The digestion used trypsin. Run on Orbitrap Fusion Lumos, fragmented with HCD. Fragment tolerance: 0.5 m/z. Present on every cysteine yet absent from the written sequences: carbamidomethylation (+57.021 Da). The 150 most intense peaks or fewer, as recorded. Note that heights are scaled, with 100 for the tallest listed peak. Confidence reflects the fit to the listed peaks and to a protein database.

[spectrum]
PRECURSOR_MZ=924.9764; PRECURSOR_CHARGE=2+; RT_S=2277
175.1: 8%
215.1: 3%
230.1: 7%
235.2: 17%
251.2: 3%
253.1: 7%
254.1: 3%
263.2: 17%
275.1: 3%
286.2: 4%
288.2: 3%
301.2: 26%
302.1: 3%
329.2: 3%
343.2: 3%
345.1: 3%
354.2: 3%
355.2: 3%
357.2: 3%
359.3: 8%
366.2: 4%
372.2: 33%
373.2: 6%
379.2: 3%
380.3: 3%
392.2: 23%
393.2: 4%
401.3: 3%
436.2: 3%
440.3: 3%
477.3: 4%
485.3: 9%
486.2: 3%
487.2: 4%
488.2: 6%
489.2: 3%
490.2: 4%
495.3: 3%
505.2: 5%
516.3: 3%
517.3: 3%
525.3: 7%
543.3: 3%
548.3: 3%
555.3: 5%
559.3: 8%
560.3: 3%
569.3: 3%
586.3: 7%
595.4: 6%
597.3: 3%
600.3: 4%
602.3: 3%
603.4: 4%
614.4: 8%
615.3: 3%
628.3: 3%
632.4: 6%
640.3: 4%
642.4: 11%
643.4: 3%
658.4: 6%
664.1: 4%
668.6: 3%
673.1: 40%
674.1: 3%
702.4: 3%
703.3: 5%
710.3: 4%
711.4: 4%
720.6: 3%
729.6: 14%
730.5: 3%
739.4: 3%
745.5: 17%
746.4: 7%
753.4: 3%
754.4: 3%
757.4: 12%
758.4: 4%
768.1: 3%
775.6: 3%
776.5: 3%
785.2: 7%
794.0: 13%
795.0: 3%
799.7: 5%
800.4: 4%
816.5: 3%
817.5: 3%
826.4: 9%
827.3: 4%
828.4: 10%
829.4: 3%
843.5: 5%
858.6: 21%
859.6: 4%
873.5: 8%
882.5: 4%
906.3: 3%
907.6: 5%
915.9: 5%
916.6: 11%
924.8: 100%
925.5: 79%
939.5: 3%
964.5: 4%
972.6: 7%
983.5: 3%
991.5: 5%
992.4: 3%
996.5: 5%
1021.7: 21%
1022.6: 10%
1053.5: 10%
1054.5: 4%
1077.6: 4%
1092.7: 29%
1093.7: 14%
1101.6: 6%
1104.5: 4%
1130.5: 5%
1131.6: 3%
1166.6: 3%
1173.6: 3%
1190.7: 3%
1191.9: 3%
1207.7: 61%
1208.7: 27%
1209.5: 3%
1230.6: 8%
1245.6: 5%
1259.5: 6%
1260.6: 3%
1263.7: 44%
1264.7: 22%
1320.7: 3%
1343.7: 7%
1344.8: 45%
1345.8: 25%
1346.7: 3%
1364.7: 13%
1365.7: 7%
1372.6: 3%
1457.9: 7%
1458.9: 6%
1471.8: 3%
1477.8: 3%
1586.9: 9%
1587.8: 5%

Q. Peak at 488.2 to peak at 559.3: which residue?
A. Spacing 71.1 -> alanine (A), residue mass 71.0.

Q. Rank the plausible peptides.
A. YVELHDAYLSVAEALR 99%

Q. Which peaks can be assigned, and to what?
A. 175.1 = y1; 235.2 = a2; 263.2 = b2; 288.2 = y2; 359.3 = y3; 392.2 = b3; 393.2 = b3 13C; 477.3 = a4; 488.2 = y4; 559.3 = y5; 560.3 = y5 13C; 595.4 = y11-H2O++; 614.4 = a5; 642.4 = b5; 643.4 = b5 13C; 658.4 = y6; 673.1 = y12++; 729.6 = y13++ or a6; 739.4 = b6-H2O; 745.5 = y7; 746.4 = y7 13C; 757.4 = b6; 758.4 = b6 13C; 794.0 = y14++; 800.4 = a7; 828.4 = b7; 829.4 = b7 13C; 858.6 = y8; 859.6 = y8 13C; 991.5 = b8; 992.4 = b8 13C; 1021.7 = y9; 1022.6 = y9 13C; 1092.7 = y10; 1093.7 = y10 13C; 1104.5 = b9; 1173.6 = b10-H2O; 1190.7 = y11-NH3; 1207.7 = y11; 1208.7 = y11 13C; 1343.7 = b12-H2O; 1344.8 = y12; 1345.8 = y12 13C; 1457.9 = y13; 1458.9 = y13 13C; 1586.9 = y14; 1587.8 = y14 13C